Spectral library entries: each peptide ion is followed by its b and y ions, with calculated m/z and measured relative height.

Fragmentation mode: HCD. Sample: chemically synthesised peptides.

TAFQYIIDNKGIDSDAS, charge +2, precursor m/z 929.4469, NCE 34
106.050(7) y1,
173.092(100) b2,
177.087(22) y2,
320.160(68) b3,
448.219(56) b4,
611.282(56) b5,
664.278(5) y7,
724.366(20) b6,
792.373(32) y8,
837.451(2) b7,
843.404(5) y15++,
906.416(44) y9,
1021.443(39) y10,
1134.527(46) y11,
1247.611(27) y12,
1251.637(15) b11,
1364.721(2) b12,
1410.675(20) y13,
1479.748(2) b13

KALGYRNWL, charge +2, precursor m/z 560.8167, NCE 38
132.102(6) y1,
200.139(8) b2,
313.223(4) b3,
318.181(1) y2,
402.230(2) b7++,
495.269(2) b8++,
533.308(2) b5,
588.325(5) y4,
689.409(1) b6,
751.389(8) y5,
808.410(83) y6,
921.494(79) y7,
992.531(100) y8

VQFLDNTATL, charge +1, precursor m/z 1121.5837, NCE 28
228.134(83) b2,
304.187(2) y3,
375.203(100) b3,
405.234(2) y4,
488.287(22) b4,
519.277(4) y5,
603.314(38) b5,
634.304(6) y6,
717.357(20) b6,
747.388(6) y7,
818.404(37) b7,
889.441(19) b8,
894.457(10) y8,
990.489(9) b9,
1022.515(1) y9

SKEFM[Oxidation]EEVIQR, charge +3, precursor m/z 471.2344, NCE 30
175.119(20) y1,
208.634(6) y3++,
216.134(15) b2,
303.178(37) y2,
320.144(4) b5++,
345.177(8) b3,
384.665(3) b6++,
416.262(100) y3,
449.187(3) b7++,
492.245(14) b4,
515.330(84) y4,
639.281(10) b5,
644.373(22) y5,
662.832(1) y10++,
768.323(18) b6,
773.415(21) y6,
897.366(17) b7,
996.434(4) b8

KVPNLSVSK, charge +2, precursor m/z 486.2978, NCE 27
147.113(2) y1,
228.171(14) b2,
234.145(3) y2,
372.716(21) y7++,
420.245(2) y4,
422.250(2) y8++,
533.329(2) y5,
647.372(2) y6,
738.451(1) b7,
744.425(100) y7,
843.493(10) y8

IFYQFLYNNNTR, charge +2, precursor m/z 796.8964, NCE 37
175.119(25) y1,
261.160(84) b2,
276.167(10) y2,
390.210(11) y3,
424.223(9) b3,
504.252(18) y4,
552.282(6) b4,
618.295(46) y5,
699.350(2) b5,
781.359(98) y6,
894.443(82) y7,
1041.511(100) y8,
1169.570(38) y9,
1332.633(39) y10,
1479.702(7) y11

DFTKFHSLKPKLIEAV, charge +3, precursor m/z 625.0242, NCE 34
118.086(100) y1,
189.123(73) y2,
263.103(54) b2,
318.166(3) y3,
364.150(17) b3,
385.245(5) y7++,
388.690(18) b6++,
431.250(4) y4,
432.206(17) b7++,
488.748(2) b8++,
492.245(6) b4,
552.795(11) b9++,
601.322(8) b10++,
617.880(6) y11++,
639.314(18) b5,
665.369(8) b11++,
691.414(8) y12++,
721.911(17) b12++,
755.461(6) y13++,
769.482(28) y7,
776.373(14) b6,
778.453(11) b13++,
805.985(13) y14++,
842.975(9) b14++,
863.405(8) b7,
878.493(10) b15++,
879.519(3) y15++,
897.577(6) y8,
976.489(12) b8,
1010.661(2) y9,
1097.693(3) y10,
1104.584(7) b9

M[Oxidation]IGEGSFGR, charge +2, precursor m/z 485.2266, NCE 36
175.119(8) y1,
232.140(5) y2,
261.127(10) b2,
318.148(5) b3,
379.209(7) y3,
466.241(7) y4,
523.262(35) y5,
652.305(12) y6,
709.326(100) y7,
822.410(10) y8

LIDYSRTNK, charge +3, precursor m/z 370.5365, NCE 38
147.113(37) y1,
227.175(5) b2,
261.156(14) y2,
362.203(18) y3,
384.704(11) y6++,
442.217(7) y7++,
518.305(11) y4,
605.337(100) y5,
768.400(68) y6,
883.427(72) y7